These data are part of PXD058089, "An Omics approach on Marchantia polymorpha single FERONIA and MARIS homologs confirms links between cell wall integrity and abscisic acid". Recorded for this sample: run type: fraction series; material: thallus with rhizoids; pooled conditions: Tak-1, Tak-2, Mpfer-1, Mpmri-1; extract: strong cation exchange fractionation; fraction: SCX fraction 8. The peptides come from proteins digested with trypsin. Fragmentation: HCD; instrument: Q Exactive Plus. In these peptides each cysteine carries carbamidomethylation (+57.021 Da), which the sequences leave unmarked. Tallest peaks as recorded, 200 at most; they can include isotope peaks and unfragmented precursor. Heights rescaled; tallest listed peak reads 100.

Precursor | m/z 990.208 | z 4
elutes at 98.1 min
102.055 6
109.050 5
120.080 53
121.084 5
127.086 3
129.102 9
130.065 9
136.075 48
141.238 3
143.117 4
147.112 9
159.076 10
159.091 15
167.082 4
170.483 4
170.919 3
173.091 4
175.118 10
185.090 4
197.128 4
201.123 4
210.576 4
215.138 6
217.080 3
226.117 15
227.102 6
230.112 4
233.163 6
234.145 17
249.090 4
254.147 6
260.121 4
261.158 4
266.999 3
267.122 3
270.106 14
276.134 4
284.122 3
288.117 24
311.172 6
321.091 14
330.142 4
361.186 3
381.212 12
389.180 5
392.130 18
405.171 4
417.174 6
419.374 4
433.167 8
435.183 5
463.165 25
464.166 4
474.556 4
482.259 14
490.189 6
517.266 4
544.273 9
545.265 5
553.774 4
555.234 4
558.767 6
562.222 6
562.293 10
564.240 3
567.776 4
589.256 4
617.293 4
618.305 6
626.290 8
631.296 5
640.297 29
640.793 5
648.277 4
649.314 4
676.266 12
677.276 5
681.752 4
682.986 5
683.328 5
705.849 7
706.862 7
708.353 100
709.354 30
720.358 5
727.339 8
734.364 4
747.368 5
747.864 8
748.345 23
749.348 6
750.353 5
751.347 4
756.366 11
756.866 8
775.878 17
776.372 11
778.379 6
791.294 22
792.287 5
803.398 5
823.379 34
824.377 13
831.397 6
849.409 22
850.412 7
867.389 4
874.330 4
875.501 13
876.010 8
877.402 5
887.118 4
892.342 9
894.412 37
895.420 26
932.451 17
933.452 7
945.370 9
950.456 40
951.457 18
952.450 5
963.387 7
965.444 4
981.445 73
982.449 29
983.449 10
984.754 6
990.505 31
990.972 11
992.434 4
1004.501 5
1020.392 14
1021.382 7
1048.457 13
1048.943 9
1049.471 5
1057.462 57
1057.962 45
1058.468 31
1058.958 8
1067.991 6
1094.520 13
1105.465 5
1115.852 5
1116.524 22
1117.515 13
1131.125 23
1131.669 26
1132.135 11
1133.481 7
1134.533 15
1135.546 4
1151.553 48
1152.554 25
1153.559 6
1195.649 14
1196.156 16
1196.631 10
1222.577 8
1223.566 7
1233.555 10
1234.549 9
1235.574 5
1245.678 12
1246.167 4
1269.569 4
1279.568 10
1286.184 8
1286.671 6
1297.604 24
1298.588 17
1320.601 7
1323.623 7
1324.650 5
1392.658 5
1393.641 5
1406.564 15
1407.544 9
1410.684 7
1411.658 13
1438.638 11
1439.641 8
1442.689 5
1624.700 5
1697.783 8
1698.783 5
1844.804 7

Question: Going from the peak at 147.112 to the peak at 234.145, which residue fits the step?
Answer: Observed 87.033, residue mass 87.032, matched to serine (S).

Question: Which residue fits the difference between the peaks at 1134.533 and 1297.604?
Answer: The peaks are 163.071 apart, matching tyrosine (Y) with residue mass 163.063.

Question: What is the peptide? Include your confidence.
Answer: FLGPFSEATPSYLTGEFPGDYGWDTAGLSADPETFSK (firm, 99%)

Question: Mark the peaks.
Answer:
147.112 y1
234.145 y2
381.212 y3
482.259 y4
708.353 y6
823.379 y7
894.412 y8
981.445 y9
1094.520 y10
1151.553 y11
1222.577 y12
1323.623 y13
1438.638 y14
1844.804 y17
1057.462 y20++
261.158 b2
562.293 b5
778.379 b7
849.409 b8
950.456 b9
1134.533 b11
1297.604 b12
1410.684 b13
1697.783 b16
129.102 y1-H2O
877.402 y8-NH3
1048.457 y20-H2O++
1048.943 y20-NH3++
831.397 b8-H2O
932.451 b9-H2O
1116.524 b11-H2O
1392.658 b13-H2O
233.163 a2
159.076 int. TG
167.082 int. PS-H2O
173.091 int. AT
185.090 int. PS
197.128 int. LT-H2O
201.123 int. LS
215.138 int. LT
217.080 int. SE
227.102 int. PE
230.112 int. TAG
270.106 int. PGD
284.122 int. ADP
288.117 int. SEA
389.180 int. GPFS
417.174 int. FPGD
433.167 int. PGDY
435.183 int. FSEA
490.189 int. PGDYG
676.266 int. PGDYGW
102.055 imm E
120.080 imm F
136.075 imm Y
159.091 imm W
121.084 imm F isotope
709.354 y6 isotope
824.377 y7 isotope
850.412 b8 isotope
895.420 y8 isotope
933.452 b9-H2O isotope
951.457 b9 isotope
982.449 y9 isotope
983.449 y9 2nd isotope
1057.962 y20++ isotope
1058.468 y20++ 2nd isotope
1152.554 y11 isotope
1153.559 y11 2nd isotope
1439.641 y14 isotope
1698.783 b16 isotope

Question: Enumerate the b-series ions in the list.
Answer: b2, b5, b7, b8, b9, b11, b12, b13 and b16.

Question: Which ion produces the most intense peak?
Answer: The m/z 708.353 peak is y6, meaning the last 6 residues (PETFSK), charge 1+.